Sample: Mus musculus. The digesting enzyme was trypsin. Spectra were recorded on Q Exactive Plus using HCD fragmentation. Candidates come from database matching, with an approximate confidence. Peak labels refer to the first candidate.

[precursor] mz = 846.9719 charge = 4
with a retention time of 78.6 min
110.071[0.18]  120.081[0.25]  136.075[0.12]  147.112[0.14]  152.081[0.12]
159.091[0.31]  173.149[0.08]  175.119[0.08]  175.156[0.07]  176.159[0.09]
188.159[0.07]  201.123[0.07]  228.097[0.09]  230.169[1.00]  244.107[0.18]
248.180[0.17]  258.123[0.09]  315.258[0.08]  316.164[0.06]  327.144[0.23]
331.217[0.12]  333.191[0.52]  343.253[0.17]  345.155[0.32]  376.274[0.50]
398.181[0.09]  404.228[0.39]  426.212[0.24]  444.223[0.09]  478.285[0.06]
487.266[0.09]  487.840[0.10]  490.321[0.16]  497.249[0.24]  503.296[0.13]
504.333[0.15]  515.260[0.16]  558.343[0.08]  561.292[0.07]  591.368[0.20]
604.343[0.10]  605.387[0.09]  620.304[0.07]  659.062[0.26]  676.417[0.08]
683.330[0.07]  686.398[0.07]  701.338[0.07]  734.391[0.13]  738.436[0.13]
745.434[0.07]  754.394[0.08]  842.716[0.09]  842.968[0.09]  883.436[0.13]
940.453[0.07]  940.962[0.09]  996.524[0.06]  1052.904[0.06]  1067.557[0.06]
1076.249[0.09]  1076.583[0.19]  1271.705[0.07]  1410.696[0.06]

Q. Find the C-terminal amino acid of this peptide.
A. Lysine, K.

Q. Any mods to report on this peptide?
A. Yep: a TMT 6/10/11-plex tag on the N-terminus, a TMT 6/10/11-plex tag on K11, a TMT 6/10/11-plex tag on K18 and a TMT 6/10/11-plex tag on K21.

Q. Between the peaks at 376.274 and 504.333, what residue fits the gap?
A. The gap comes to 128.059. The residue that fits is glutamine (Q), residue mass 128.059.

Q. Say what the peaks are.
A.
* 376.274 = y(1)
* 504.333 = y(2)
* 487.840 = y(4)++
* 745.434 = y(9)++
* 659.062 = y(11)+++
* 331.217 = b(1)
* 478.285 = b(2)
* 754.394 = b(4)
* 883.436 = b(5)
* 996.524 = b(6)
* 1067.557 = b(7)
* 1410.696 = b(10)
* 842.716 = precursor-NH3++++
* 120.081 = imm(F)
* 230.169 = intact tag
* 842.968 = precursor-NH3++++ M+1

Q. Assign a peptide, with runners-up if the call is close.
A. (+229.16)-TFFEELAVEDK(+229.16)QAGEEEK(+229.16)LQK(+229.16) 0.99

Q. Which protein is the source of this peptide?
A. ATP-binding cassette sub-family F member 1 (Abcf1, Q6P542), residues 40 to 60.